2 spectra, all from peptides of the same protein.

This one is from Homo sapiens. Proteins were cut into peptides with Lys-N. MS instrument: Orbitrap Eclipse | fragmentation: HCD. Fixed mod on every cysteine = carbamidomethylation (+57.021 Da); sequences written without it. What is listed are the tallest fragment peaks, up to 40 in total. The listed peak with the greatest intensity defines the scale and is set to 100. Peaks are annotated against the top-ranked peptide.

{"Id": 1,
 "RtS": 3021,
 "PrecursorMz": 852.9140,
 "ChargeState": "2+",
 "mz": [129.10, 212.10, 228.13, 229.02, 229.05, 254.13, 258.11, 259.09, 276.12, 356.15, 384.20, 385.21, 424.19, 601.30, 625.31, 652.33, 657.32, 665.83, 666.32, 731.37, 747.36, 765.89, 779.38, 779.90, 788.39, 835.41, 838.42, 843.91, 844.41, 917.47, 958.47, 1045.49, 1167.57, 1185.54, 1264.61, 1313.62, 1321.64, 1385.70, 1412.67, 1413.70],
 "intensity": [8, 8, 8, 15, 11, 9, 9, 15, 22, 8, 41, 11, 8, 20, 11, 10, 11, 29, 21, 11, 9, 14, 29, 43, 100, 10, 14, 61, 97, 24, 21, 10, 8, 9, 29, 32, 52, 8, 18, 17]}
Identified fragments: 276.12 = y2; 747.36 = y6; 917.47 = y8; 1167.57 = y10; 1264.61 = y11; 1321.64 = y12; 384.20 = b3; 625.31 = b6; 958.47 = b9; 1045.49 = b10; 601.30 = b11^2; 665.83 = b12^2; 779.38 = b14^2; 258.11 = y2-H2O; 259.09 = y2-NH3; 652.33 = y12-H2O^2; 424.19 = b4-NH3; 1313.62 = b12-NH3; 657.32 = b12-NH3^2; 1412.67 = b13-NH3; 843.91 = precursor-H2O^2; 844.41 = precursor-NH3^2; 228.13 = int. VQ
Peptide candidates:
* (ac)-ANRGPSYGLSREVQE (99%)

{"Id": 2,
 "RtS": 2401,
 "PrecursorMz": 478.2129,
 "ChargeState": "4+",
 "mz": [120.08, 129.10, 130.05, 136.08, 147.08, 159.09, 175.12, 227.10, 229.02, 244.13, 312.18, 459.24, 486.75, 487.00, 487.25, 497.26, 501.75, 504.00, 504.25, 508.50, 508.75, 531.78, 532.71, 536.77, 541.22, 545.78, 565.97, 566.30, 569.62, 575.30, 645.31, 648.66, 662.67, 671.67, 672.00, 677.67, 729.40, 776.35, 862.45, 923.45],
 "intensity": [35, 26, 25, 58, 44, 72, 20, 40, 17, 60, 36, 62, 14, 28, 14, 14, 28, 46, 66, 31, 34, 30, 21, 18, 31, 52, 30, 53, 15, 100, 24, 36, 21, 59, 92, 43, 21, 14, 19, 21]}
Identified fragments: 175.12 = y1; 312.18 = y2; 459.24 = y3; 645.31 = y4; 776.35 = y12^2; 244.13 = b2; 541.22 = b9^2; 227.10 = b2-NH3; 532.71 = b9-NH3^2; 120.08 = F immonium; 136.08 = Y immonium; 159.09 = W immonium
Peptide candidates:
* KDDGCYRGEPSWFHR (99%)

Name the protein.
Transgelin-3 (TAGLN3, Q9UI15).

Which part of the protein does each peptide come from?
ANRGPSYGLSREVQE (2-16), KDDGCYRGEPSWFHR (139-153).

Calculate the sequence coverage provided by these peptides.
The peptides include 30 of the 199 residues of the protein (15%).